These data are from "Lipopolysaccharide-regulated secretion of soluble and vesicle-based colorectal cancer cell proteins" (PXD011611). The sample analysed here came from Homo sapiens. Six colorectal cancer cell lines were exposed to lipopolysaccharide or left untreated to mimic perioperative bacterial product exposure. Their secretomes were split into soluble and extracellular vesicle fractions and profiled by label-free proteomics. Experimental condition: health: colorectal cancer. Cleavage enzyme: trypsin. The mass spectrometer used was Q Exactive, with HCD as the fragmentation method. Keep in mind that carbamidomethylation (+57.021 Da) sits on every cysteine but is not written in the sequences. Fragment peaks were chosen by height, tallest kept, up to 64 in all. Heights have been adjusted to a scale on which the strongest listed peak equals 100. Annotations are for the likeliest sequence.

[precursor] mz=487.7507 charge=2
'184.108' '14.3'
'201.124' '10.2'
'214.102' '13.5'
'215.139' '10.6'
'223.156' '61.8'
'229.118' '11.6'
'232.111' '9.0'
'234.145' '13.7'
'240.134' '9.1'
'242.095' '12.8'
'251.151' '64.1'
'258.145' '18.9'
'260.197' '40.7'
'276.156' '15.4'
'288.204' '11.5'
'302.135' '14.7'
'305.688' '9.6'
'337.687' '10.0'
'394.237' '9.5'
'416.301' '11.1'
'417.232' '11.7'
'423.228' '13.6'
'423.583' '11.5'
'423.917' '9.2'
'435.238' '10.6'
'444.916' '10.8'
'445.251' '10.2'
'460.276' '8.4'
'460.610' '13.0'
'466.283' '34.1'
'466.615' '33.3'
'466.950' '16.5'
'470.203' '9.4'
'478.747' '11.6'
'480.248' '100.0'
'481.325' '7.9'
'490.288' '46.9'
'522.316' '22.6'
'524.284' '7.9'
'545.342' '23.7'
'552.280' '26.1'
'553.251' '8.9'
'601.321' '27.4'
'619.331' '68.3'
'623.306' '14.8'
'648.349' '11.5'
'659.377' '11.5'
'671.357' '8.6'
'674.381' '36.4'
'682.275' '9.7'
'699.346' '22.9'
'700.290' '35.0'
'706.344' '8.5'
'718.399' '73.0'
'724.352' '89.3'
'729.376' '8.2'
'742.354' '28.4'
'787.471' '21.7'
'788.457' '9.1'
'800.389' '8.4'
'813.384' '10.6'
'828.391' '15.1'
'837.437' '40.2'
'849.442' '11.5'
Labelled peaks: 223.156 a2 | 251.151 b2 | 258.145 y2-18 | 276.156 y2 | 302.135 internal-TGE(me) | 423.228 y3 | 478.747 prec-18^2 | 524.284 a5 | 552.280 b5 | 623.306 y5 | 671.357 a6 | 699.346 b6 | 706.344 y6-18 | 724.352 y6 | 828.391 b7 | 837.437 y7
Candidate sequences:
#1 HLTGE(me)FEK, good, 90%
Elemental formula: C44H67N11O14 | Theoretical neutral mass: 973.4869 Da | Error: -0.0 ppm | Explained intensity: 31% | Protein match: GTP-binding nuclear protein Ran (RAN, P62826) | Protein's organism: Homo sapiens | Measured neutral mass: 973.487 Da | Order not fixed by the main ion series: G4-E5